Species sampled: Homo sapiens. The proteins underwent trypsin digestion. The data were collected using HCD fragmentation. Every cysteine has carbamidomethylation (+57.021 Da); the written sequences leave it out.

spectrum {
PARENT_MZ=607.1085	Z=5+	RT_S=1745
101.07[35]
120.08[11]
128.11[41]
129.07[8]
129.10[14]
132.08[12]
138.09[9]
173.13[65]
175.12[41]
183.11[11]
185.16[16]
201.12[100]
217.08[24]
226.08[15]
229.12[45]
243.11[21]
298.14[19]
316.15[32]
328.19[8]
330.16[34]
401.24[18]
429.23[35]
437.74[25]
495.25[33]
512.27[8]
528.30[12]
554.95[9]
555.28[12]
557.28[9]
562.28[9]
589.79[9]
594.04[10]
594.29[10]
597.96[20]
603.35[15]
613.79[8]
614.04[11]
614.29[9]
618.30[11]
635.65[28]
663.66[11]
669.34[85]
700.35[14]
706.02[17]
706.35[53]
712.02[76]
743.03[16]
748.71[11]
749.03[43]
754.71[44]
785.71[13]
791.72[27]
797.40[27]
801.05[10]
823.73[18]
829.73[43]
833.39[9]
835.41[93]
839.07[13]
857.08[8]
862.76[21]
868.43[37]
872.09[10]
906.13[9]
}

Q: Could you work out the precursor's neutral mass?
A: Take the m/z, subtract 1.00728, multiply what remains by 5, and you get 3030.506 Da.

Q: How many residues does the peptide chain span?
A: 25 residues in total.

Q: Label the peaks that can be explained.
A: 175.12 [y1+]; 603.35 [y5+]; 437.74 [y7++]; 495.25 [y8++]; 554.95 [y13+++]; 597.96 [y14+++]; 635.65 [y15+++]; 669.34 [y16+++]; 712.02 [y17+++]; 754.71 [y18+++]; 797.40 [y19+++]; 835.41 [y20+++]; 868.43 [y21+++]; 906.13 [y22+++]; 201.12 [b2+]; 316.15 [b3+]; 429.23 [b4+]; 528.30 [b5+]; 183.11 [b2-H2O+]; 298.14 [b3-H2O+]; 173.13 [a2+]; 401.24 [a4+]; 217.08 [int. TD]; 229.12 [int. DL]; 243.11 [int. NQ]; 328.19 [int. DLV]; 330.16 [int. TDL]; 557.28 [int. REDR]; 101.07 [imm(Q)]; 555.28 [y13+++ 13C]

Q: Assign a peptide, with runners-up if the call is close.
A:
* VTDLVNQQQTLEEKMREDRDSLVER (prob. 99%)

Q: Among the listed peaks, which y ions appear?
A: y1, y5, y7, y8, y13, y14, y15, y16, y17, y18, y19, y20, y21 and y22.

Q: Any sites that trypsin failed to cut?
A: The enzyme failed to cut after K14, R16 and R19, giving a count of 3.

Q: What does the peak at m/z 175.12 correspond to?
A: That's y1+ at m/z 175.12, in other words the last residue (R), charge 1+.

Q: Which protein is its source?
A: Outer dense fiber protein 2 (ODF2, Q5BJF6), residues 469 to 493.